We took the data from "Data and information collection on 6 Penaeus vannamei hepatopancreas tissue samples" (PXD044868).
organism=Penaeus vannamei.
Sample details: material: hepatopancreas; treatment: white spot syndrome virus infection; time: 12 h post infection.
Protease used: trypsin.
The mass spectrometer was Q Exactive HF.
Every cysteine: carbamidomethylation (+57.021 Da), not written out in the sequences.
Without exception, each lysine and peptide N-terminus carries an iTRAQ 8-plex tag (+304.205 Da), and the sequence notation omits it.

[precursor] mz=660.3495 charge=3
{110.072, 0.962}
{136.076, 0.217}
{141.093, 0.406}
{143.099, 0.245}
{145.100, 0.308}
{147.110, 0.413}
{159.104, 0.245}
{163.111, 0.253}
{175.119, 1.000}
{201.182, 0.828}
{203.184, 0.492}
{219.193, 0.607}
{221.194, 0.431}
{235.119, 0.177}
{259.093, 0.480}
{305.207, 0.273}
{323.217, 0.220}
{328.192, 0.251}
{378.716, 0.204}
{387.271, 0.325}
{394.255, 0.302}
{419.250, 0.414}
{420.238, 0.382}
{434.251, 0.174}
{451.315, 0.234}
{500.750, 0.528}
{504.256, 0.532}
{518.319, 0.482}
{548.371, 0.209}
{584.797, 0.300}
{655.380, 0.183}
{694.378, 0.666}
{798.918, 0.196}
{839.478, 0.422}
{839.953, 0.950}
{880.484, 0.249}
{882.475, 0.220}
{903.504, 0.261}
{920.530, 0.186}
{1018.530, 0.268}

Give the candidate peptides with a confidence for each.
- NVHTEDVSVPHWVR, firm, 99%

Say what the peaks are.
110.07 imm(H); 175.12 y1; 328.19 b3(2+); 378.72 b4(2+); 419.25 b1; 500.75 b6(2+); 518.32 b2; 584.80 b8-H2O(2+); 655.38 b3; 694.38 y5; 880.48 y7

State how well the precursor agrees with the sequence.
Calc. m/z 660.3515, error -3.1 ppm.